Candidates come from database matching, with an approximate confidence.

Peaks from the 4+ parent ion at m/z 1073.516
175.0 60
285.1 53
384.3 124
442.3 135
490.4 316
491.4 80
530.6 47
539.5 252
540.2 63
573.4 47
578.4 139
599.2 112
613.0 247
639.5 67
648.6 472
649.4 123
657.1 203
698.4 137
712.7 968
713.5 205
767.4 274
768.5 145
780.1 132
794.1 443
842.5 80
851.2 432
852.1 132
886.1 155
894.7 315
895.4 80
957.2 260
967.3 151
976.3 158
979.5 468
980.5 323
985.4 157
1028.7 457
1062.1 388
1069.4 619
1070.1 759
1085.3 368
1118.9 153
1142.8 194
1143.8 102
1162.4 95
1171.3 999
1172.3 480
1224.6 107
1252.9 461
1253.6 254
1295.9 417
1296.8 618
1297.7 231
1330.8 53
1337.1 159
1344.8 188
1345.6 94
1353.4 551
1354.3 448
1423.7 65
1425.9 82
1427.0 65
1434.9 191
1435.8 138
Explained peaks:
175.0	y1
442.3	y4
573.4	y5
767.4	y7
384.3	y7 2+
979.5	y9
490.4	y9 2+
1028.7	y19 2+
1085.3	y20 2+
1142.8	y21 2+
1171.3	y22 2+
1252.9	y23 2+
1353.4	y25 2+
1434.9	y26 2+
285.1	b3
578.4	b5
539.5	b10 2+
1224.6	b11
613.0	b11 2+
648.6	b12 2+
1423.7	b13
712.7	b13 2+
851.2	b15 2+
894.7	b16 2+
976.3	b17 2+
1062.1	b19 2+
1118.9	b20 2+
1425.9	y26-H2O 2+
794.1	b14 2+ or b22 3+
1162.4	b21 2+ or y22-H2O 2+
1295.9	y24 2+ or b12
1069.4	precursor-H2O 4+
768.5	y7 isotope
980.5	y9 isotope
Ranked matches:
1. NGLHRPVSTDFAQYNSYGDISGGVRDYQTLPDGHMPAVR, probability 0.99
Mods: none
Chemical formula: C186H280N56O60S
Protein: Actin-binding LIM protein 1 (Ablim1, Q8K4G5)
Protein positions: 745-783
Organism: Mus musculus
Stretches of unproven order: N1-L3, H4-R5, P6-D10, S21-L30, P31-D32, G33-H34, P36-V38

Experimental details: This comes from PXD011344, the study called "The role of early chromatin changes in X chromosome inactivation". Sample organism: Mus musculus. Conditions of this sample: strain: TX1072 female embryonic stem cell line or derived clone; material: embryonic stem cell nuclear extract; extract: anti-FLAG immunoprecipitation, on-bead digest. Proteins were digested with trypsin. Fragmentation: HCD; instrument: Orbitrap Fusion. Fragment tolerance: 0.5 m/z.